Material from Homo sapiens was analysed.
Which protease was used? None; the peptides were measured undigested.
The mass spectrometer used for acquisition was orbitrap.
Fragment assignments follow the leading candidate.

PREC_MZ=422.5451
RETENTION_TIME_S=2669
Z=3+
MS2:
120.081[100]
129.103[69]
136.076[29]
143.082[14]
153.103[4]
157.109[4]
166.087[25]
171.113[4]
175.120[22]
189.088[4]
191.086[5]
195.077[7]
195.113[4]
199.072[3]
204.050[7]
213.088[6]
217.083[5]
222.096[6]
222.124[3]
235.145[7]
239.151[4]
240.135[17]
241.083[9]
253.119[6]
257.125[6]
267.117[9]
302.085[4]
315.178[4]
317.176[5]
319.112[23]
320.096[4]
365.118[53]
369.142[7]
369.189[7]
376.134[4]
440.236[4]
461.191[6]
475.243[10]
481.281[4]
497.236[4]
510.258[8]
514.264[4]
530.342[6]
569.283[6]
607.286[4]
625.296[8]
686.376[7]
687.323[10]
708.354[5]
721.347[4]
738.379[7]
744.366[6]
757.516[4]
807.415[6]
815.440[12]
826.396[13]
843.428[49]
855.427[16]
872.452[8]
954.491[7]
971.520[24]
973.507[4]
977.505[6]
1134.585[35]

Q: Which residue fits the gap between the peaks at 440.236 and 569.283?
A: Delta = 129.047; match: glutamate (E) (residue mass 129.043).

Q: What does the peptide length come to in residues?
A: 9 residues long.

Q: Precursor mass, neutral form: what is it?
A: (m/z − 1.00728) × 3 = 1264.613 Da.

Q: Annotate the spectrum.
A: {"y1+ +R": 175.120, "y3+ +HQ": 440.236, "y4+ +E": 569.283, "y6+ +FR": 872.452, "y7+ +V": 971.520, "y8+ +Y": 1134.585, "b6+": 826.396, "y1-H2O+": 157.109, "y5-NH3+": 708.354, "y6-NH3+": 855.427, "y7-NH3+": 954.491, "a2+": 267.117, "immonium F": 120.081, "immonium Y": 136.076}

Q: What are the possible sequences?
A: MYVFREHQR
Confidence in the match: 99%
Alternative assignments: none in contention

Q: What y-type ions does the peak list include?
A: y1, y3, y4, y6, y7 and y8.

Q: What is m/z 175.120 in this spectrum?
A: The identity of the m/z 175.120 peak is y1+: the last residue (R), charge 1+.

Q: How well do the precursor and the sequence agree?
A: Theoretical m/z 422.5451; mass error 0.0 ppm.